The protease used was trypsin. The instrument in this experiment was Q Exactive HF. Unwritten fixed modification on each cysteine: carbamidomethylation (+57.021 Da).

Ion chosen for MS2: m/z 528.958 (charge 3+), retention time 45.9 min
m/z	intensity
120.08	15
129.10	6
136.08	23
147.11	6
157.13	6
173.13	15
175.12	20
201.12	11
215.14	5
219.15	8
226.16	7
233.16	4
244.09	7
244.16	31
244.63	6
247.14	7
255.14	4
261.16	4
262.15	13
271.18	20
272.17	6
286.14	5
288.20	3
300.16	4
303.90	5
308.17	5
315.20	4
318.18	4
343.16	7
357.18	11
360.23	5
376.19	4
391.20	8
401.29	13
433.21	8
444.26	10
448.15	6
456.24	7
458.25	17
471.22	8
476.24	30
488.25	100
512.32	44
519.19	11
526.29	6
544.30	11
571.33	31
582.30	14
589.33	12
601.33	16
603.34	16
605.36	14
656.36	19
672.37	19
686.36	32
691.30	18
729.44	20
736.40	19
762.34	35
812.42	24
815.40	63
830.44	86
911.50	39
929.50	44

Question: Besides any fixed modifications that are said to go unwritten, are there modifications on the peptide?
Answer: None to report.

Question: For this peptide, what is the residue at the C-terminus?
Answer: Arginine [R].

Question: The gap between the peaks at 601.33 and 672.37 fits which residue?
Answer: gap=71.04; residue=alanine (A); residue mass=71.04

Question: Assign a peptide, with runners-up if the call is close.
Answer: {"SLIDQVVGTALPESR": "firm"}

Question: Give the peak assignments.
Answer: a2 at 173.13 | y1 at 175.12 | b2 at 201.12 | int. DQ at 244.09 | y4 2+ at 244.63 | y2 at 262.15 | int. DQV at 343.16 | int. IDQ at 357.18 | int. IDQV at 456.24 | y4-NH3 at 471.22 | y4 at 488.25 | y5 at 601.33 | b6 at 656.36 | y6 at 672.37 | y8-H2O at 812.42 | y8 at 830.44 | y9-H2O at 911.50 | y9 at 929.50